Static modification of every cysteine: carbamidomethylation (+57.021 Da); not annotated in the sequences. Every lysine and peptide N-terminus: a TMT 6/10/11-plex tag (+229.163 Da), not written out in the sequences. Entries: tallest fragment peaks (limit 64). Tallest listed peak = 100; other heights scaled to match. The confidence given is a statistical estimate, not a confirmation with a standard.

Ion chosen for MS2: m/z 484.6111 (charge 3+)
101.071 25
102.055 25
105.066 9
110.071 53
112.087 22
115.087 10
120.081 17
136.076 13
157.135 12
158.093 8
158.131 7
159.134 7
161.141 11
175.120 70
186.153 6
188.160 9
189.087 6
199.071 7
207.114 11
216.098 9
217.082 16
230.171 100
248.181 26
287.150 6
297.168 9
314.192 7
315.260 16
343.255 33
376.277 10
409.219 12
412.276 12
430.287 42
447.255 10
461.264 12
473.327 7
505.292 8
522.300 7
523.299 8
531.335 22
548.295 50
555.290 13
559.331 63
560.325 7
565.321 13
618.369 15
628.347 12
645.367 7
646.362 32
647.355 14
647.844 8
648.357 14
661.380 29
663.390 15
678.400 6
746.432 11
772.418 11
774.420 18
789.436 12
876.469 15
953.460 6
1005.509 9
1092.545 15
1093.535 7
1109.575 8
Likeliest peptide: LSESQLSFRR (secure)
Modified residues: only the fixed ones
Elemental formula: C60[13C]4H107N18[15N]O19
Calculated mass: 1450.8095 Da
Cleavages seen: 7 of 9
Source protein: RNA-binding protein 14 (Rbm14, Q8C2Q3)
Residues: 617-626
Taxon: Mus musculus
Observed mass: 1450.811 Da
Order not shown by the fragments: S7-R9
Ions assigned:
ion	m/z
y1	175.120
y4	565.321
y5	678.400
y7^2	447.255
y9	1109.575
y9^2	555.290
b1	343.255
b2	430.287
b3	559.331
b4	646.362
b5	774.420
y1-NH3	158.093
y2-NH3	314.192
y3-NH3	461.264
y4-NH3	548.295
y5-NH3	661.380
y6-NH3	789.436
y7-NH3	876.469
y8-NH3	1005.509
y9-NH3	1092.545
b2-H2O	412.276
b4-H2O	628.347
a1	315.260
a3	531.335
a4	618.369
internal SE-CO	189.087
internal SE-H2O	199.071
internal SQ	216.098
internal SE	217.082
Imm-Q	101.071
Imm-E	102.055
Imm-R-NH3	112.087
Imm-F	120.081
tag ion	230.171

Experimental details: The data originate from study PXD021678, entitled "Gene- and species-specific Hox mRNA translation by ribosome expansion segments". Material from Mus musculus was analysed. 4xS1m aptamer RNA affinity pulldown from cryomilled lysates, RNase A elution, reduction/alkylation, trypsin digestion, C18 desalting, TMT 6plex labelling; nano-UPLC C18 180 min gradient, Orbitrap Elite data-dependent top-15 HCD. Experimental condition: strain: C3H/10T1/2; material: cell lysate; extract: 4xS1m aptamer RNA pulldown, RNase A eluate. Protein digestion was performed with trypsin. Recorded with HCD fragmentation (instrument: LTQ Orbitrap Elite).